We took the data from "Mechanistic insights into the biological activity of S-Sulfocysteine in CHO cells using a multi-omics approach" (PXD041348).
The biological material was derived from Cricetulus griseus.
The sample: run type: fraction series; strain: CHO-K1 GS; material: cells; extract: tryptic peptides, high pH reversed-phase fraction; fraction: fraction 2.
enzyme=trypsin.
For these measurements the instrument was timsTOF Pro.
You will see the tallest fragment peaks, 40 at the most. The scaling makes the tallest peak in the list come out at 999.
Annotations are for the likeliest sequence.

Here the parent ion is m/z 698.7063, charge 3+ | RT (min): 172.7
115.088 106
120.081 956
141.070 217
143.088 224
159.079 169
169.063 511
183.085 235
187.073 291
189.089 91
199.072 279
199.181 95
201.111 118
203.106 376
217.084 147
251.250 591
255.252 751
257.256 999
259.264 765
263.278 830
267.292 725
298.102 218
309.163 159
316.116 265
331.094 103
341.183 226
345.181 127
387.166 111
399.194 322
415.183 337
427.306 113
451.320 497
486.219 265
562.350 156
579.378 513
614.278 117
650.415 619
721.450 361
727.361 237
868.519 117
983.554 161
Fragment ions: 120.08 = immonium F, 159.08 = a2, 169.06 = b2-18, 187.07 = b2, 189.09 = int. SE-28, 199.07 = int. SE-18, 217.08 = int. SE, 298.10 = b3-18, 316.12 = b3, 415.18 = b4, 451.32 = y1, 486.22 = b5, 562.35 = y2-17, 579.38 = y2, 614.28 = b6, 650.42 = y3, 721.45 = y4, 727.36 = b7, 868.52 = y5, 983.55 = y6
Top hit: [+42.0106]-GSEVAQLLEAADFAAQK[+304.2071] 0.99
Matched intensity: 47% | Bonds covered: 12 of 16 | Protein match: Guanosine-3',5'-bis(diphosphate) 3'-pyrophosphohydrolase MESH1 (Hddc3, G3IG19) | Position in protein: 2-18 | Species: Cricetulus griseus | Neutral mass: 2093.097 Da